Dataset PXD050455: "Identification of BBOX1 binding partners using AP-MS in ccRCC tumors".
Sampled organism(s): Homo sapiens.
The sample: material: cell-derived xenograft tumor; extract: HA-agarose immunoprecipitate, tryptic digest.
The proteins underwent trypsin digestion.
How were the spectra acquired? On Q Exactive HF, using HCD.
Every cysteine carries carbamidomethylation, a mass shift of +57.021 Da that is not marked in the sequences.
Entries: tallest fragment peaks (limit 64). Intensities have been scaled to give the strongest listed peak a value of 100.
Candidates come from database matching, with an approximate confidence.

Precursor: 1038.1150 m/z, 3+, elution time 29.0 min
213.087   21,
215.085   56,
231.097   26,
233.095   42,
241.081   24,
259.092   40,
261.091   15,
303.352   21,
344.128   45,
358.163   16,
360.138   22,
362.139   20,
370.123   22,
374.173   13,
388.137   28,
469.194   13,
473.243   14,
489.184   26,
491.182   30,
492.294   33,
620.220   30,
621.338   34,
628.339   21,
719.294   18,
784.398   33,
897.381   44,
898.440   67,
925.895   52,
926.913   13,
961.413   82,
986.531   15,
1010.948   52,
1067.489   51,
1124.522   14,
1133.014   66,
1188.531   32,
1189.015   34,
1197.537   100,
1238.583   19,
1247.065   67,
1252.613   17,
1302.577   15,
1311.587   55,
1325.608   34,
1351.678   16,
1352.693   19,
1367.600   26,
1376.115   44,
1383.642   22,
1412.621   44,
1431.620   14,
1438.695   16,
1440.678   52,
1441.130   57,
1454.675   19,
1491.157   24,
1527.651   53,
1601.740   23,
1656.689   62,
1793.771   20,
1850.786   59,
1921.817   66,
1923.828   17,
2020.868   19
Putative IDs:
1. MTEEEVEMLVAGHEDSN(-nh3)GCINYEAFVR: 70%
Observed mass: 3111.323 Da
What each peak is: 492.294 = y4, 621.338 = y5, 784.398 = y6, 898.440 = y7, 1325.608 = y11, 1412.621 = y12, 1527.651 = y13, 1656.689 = y14, 1793.771 = y15, 897.381 = y15++, 1850.786 = y16, 925.895 = y16++, 1921.817 = y17, 961.413 = y17++, 2020.868 = y18, 1010.948 = y18++, 1067.489 = y19++, 1133.014 = y20++, 1197.537 = y21++, 1247.065 = y22++, 1311.587 = y23++, 1376.115 = y24++, 1491.157 = y26++, 233.095 = b2, 362.139 = b3, 491.182 = b4, 620.220 = b5, 719.294 = b6, 1188.531 = y21-H2O++, 1189.015 = y21-NH3++, 1302.577 = y23-H2O++, 1367.600 = y24-NH3++, 1431.620 = y25-H2O++, 215.085 = b2-H2O, 344.128 = b3-H2O, 213.087 = TE-H2O internal, 231.097 = TE internal, 241.081 = EE-H2O internal, 259.092 = EE internal, 261.091 = EM internal, 358.163 = EEV internal, 360.138 = TEE internal, 370.123 = EEE-H2O internal, 374.173 = EML internal, 388.137 = EEE internal, 473.243 = VEML internal, 489.184 = TEEE internal